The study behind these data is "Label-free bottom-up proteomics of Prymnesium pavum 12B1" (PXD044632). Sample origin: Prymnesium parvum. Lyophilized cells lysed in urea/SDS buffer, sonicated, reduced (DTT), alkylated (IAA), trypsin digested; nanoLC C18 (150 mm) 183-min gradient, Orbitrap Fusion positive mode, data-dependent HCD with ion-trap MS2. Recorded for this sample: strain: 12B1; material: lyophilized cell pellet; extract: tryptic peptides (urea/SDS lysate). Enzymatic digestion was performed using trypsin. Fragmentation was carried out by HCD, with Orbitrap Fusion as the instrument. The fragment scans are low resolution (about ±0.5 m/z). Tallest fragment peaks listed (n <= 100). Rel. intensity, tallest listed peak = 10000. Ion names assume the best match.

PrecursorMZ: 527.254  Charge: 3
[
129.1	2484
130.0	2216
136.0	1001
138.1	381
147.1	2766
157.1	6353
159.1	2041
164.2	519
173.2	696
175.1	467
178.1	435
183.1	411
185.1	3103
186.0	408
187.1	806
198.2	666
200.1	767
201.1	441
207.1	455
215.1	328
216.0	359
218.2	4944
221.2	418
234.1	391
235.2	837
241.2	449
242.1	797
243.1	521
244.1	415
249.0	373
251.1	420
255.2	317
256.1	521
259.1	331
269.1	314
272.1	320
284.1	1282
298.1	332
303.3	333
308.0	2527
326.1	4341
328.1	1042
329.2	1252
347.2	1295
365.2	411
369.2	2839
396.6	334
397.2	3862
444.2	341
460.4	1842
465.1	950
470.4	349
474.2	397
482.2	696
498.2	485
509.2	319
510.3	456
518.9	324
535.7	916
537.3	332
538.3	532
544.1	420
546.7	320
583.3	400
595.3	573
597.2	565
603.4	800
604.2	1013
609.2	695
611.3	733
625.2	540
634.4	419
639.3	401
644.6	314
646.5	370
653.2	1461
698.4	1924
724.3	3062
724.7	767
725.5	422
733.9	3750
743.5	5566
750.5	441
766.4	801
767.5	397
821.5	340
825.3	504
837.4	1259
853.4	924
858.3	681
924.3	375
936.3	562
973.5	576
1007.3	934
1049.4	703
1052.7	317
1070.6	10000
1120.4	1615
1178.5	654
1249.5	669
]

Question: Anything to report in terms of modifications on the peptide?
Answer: No modification to report.

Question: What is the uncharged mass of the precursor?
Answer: 1578.740 Da, which is the difference m/z − 1.00728 multiplied by 3.

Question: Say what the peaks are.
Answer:
* 1070.6 = y9
* 157.1 = a2
* 743.5 = y6
* 218.2 = y2
* 733.9 = y13 2+
* 185.1 = b2
* 147.1 = y1
* 129.1 = y1-H2O
* 159.1 = imm(W)
* 698.4 = y12 2+
* 460.4 = y4
* 1120.4 = b10
* 347.2 = y3
* 837.4 = b8
* 329.2 = y3-H2O
* 604.2 = y10 2+
* 535.7 = y9 2+
* 187.1 = b4 2+
* 242.1 = b3
* 200.1 = y2-H2O
* 858.3 = y7
* 973.5 = y8
* 510.3 = b5

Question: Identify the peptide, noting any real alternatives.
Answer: LAGMHPDDPWLEAK
Certainty: 99%

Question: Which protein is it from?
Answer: Glutathione transferase (AB1Y20_017366, A0AB34JK07), residues 109 to 122.

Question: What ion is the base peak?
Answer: The ion y9 gives the peak at m/z 1070.6; it corresponds to the last 9 residues (PDDPWLEAK), charge 1+.

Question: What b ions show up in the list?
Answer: b2, b3, b4, b5, b8 and b10.